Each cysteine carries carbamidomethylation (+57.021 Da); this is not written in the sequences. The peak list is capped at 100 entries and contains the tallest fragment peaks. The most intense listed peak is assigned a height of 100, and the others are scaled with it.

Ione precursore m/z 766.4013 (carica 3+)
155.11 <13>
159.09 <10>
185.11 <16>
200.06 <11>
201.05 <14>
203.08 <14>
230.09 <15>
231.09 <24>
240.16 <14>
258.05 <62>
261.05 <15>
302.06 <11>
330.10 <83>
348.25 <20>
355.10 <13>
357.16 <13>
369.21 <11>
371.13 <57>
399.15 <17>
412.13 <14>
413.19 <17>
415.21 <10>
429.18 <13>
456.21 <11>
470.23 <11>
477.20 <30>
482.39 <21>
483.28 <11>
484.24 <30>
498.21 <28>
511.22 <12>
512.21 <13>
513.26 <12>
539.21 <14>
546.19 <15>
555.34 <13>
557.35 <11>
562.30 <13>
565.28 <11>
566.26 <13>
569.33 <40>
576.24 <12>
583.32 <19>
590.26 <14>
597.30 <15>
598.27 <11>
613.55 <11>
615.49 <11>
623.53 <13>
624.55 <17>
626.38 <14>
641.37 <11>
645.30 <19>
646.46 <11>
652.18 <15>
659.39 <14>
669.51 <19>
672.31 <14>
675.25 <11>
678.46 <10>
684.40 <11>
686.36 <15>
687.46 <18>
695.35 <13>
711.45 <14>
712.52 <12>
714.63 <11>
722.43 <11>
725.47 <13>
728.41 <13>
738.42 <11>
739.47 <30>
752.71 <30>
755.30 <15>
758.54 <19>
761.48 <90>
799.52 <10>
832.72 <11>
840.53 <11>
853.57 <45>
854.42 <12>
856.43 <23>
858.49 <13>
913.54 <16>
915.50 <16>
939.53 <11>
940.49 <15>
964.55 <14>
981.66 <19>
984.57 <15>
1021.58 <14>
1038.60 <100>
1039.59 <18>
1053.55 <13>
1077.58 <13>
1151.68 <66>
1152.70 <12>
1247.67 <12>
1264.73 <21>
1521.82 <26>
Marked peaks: y1 = 155.11, a2 = 203.08, b2 = 231.09, a3 = 302.06, b3 = 330.10, b4 = 477.20, y4 = 482.39, a5 = 562.30, y5 = 569.33, b5 = 590.26, y7-NH3 = 722.43, y7 = 739.47, y14++ = 761.48, b15-H2O++ = 799.52, y8 = 853.57, y9-NH3 = 964.55, y9 = 981.66, y18++ = 984.57, y10-NH3 = 1021.58, y10 = 1038.60, y10 M+1 = 1039.59, y11 = 1151.68, y11 M+1 = 1152.70, y12 = 1264.73, y14 = 1521.82
Ranking: {"DDVFLSVPCILGQNGISDLVK(+8.01)": "99%"}
Chemical formula: C95[13C]6H165N23[15N]2O33S | Theoretical neutral mass: 2296.1864 Da | Intensity explained: 40% | Cleavages seen: 14 of 20 | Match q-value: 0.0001 | Species: Homo sapiens | Measured neutral mass: 2296.182 Da

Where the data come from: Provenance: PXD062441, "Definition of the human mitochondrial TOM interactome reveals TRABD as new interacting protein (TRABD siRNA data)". The biological source of the sample is Homo sapiens. Recorded for this sample: strain: HEK293 Flp-In T-REx; material: whole cell lysate; medium: SILAC DMEM high glucose with 10% dialyzed FBS; time: 72 h after siRNA transfection; silac mix: TRABD siRNA versus non-targeting siRNA. Peptides were generated by digestion with trypsin. For these measurements the instrument was Orbitrap Ascend and fragmentation was done by HCD. Fragment m/z values are accurate only to about 0.5.